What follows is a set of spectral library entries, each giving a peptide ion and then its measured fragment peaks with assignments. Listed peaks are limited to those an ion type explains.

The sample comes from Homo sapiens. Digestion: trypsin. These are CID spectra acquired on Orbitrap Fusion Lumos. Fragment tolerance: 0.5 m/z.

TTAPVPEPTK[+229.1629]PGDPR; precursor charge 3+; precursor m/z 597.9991
[254.0, 19] <y_2-H2O>
[256.2, 144] <b_3-H2O>
[272.1, 866] <y_2>
[470.3, 183] <b_5>
[471.3, 23] <b_5 isotope>
[507.0, 226] <y_12+++>
[530.8, 203] <y_13+++>
[541.2, 71] <y_5>
[548.9, 46] <y_8++>
[626.4, 55] <b_10++>
[662.0, 425] <y_10++>
[696.3, 37] <b_7>
[711.6, 34] <y_11++>
[752.1, 101] <b_13-H2O++>
[760.0, 854] <y_12++>
[761.1, 1000] <b_13++>
[795.5, 212] <y_13++>
How sure: 99%

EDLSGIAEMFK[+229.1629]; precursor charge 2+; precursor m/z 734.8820
[340.0, 39] <b_3-H2O>
[376.2, 521] <y_1>
[377.1, 46] <y_1 isotope>
[427.1, 29] <b_4-H2O>
[445.1, 24] <b_4>
[484.2, 138] <y_6++ or b_5-H2O>
[502.1, 37] <b_5>
[523.3, 762] <y_2>
[524.3, 81] <y_2 isotope>
[556.3, 30] <y_8++>
[597.2, 239] <b_6-H2O>
[598.1, 47] <b_6-H2O isotope>
[615.2, 252] <b_6>
[616.0, 36] <b_6 isotope>
[654.3, 519] <y_3>
[655.2, 63] <y_3 isotope>
[658.2, 31] <a_7>
[668.2, 165] <b_7-H2O>
[686.3, 186] <b_7>
[687.2, 27] <b_7 isotope>
[725.8, 64] <precursor-H2O++>
[783.3, 546] <y_4>
[784.3, 90] <y_4 isotope>
[797.4, 117] <b_8-H2O>
[815.3, 193] <b_8>
[816.4, 27] <b_8 isotope>
[854.4, 1000] <y_5>
[855.4, 160] <y_5 isotope>
[928.3, 142] <b_9-H2O>
[929.3, 24] <b_9-H2O isotope>
[946.4, 269] <b_9>
[947.2, 62] <b_9 isotope>
[967.4, 83] <y_6>
[1024.4, 145] <y_7>
[1025.5, 53] <y_7 isotope>
[1075.4, 114] <b_10-H2O>
[1093.4, 263] <b_10>
[1094.3, 57] <b_10 isotope>
[1111.5, 104] <y_8>
How sure: 99%